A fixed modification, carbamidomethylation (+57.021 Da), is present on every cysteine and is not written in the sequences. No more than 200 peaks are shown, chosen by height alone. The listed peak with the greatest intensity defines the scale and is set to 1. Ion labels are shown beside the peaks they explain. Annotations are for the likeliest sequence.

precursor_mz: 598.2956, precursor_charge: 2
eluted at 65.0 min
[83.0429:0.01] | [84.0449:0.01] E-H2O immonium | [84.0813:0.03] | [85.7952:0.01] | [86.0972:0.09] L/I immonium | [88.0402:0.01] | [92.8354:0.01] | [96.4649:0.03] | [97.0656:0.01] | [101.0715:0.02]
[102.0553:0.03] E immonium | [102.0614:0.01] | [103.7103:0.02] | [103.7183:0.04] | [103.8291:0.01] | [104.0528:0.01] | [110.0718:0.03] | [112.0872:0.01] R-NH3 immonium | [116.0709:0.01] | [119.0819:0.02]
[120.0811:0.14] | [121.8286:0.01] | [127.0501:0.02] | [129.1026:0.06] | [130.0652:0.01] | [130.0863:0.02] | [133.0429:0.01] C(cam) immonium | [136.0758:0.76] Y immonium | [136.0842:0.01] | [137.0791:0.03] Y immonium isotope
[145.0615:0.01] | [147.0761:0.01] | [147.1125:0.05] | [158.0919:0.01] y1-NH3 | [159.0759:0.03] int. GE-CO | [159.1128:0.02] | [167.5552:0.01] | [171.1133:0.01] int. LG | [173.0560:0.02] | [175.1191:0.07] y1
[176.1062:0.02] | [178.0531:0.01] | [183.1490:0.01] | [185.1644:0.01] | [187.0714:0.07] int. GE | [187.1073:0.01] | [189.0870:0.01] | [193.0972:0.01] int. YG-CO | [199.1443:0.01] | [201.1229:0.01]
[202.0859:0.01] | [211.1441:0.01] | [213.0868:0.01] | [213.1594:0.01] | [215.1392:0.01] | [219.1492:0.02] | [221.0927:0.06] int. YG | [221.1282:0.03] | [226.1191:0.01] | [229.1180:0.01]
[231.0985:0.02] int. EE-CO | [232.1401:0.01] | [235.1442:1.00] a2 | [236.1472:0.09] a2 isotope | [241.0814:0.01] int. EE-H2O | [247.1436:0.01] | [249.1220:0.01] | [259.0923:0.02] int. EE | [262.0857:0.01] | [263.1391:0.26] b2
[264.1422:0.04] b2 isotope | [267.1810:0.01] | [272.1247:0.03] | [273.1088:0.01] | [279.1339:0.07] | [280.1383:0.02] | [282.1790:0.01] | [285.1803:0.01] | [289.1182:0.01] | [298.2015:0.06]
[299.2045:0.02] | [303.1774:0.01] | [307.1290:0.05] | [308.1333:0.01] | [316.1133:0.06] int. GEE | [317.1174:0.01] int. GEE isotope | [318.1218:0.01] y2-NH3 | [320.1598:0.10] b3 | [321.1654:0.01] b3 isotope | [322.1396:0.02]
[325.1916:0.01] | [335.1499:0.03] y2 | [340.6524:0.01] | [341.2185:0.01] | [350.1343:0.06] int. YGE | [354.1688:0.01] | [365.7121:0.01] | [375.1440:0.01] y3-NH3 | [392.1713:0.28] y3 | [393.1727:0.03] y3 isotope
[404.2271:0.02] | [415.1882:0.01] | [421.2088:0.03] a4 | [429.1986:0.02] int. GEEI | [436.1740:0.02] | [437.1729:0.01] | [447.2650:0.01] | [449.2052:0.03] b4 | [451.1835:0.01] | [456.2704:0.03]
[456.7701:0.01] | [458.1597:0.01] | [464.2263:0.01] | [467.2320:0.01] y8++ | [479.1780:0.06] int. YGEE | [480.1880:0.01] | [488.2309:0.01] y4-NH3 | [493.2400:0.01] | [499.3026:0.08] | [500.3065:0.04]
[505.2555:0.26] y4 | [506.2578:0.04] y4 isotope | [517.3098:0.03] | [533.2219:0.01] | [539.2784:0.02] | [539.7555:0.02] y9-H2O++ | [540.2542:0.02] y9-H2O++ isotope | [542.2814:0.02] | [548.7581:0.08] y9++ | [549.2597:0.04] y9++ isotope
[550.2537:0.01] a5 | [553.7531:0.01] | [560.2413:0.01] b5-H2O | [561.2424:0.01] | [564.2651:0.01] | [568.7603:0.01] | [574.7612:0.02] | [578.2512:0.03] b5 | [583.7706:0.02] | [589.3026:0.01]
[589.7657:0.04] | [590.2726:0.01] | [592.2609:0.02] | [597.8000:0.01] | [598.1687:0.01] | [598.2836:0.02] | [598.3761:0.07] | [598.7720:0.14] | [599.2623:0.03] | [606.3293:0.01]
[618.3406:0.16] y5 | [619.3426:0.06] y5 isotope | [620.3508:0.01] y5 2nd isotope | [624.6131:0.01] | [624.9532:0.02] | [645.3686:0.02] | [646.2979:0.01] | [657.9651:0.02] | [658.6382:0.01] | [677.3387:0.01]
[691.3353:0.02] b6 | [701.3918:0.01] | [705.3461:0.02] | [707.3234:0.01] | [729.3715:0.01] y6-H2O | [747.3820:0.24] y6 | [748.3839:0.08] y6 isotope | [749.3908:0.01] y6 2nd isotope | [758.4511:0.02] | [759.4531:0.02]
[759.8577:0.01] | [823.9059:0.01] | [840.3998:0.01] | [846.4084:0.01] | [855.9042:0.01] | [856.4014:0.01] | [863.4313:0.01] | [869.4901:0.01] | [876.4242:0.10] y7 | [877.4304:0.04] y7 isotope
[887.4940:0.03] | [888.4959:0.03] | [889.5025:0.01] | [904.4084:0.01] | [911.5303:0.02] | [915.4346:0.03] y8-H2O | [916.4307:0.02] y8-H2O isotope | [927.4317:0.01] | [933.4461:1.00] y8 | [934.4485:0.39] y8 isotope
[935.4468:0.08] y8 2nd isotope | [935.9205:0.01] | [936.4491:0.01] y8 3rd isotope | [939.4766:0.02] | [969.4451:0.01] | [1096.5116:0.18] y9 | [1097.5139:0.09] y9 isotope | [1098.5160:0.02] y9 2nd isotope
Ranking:
  VYGEEILGCR [99%]
Mods: only the fixed ones
Chemical formula: C51H82N14O17S
Share of listed intensity explained: 72%
Backbone bonds with an ion: 9 of 9
Precursor neutral mass: 1194.577 Da
Residues whose order the peaks leave open: none

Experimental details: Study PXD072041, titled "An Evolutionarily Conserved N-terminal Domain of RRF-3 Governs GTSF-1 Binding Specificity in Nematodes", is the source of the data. Species listed for the study: Caenorhabditis briggsae and Pristionchus pacificus. Sample details: material: whole animals (gravid adults); genotype: wild type; treatment: IgG control (rabbit IgG); time: adult; extract: immunoprecipitation. For digestion, trypsin was used. Setup: Q Exactive Plus, HCD.